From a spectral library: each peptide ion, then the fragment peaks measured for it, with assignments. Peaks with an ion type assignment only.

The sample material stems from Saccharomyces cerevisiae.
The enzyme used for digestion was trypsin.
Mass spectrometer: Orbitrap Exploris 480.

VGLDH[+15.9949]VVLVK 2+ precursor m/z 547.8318
129.102 52 a2
130.086 19 y1-NH3
143.118 43 int GL-CO
147.113 43 y1
157.097 17 b2
171.113 24 int GL
246.182 16 y2
458.336 12 y4
467.225 14 int DH[+15.9949]VV
469.787 41 y8++
498.298 32 y9++
538.263 25 b5
637.331 41 b6
710.454 16 y6
736.399 20 b7
825.483 100 y7
849.483 25 b8
938.571 23 y8
995.588 88 y9
Posterior probability: 0.90

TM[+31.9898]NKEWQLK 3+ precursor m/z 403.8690
101.071 21 immonium Q
102.055 41 immonium E
129.102 100 y1-H2O
130.086 48 y1-NH3
147.113 68 y1
159.091 27 immonium W
237.090 23 a2
260.197 35 y2
265.085 23 b2
370.245 17 y3-H2O
371.228 20 y3-NH3
416.241 19 y6++
464.750 17 y7-NH3++
473.263 19 y7++
535.215 20 int M[+31.9898]NKE
546.265 26 y8-NH3++
554.775 54 y8++
574.335 39 y4
703.383 38 y5
Posterior probability: 0.90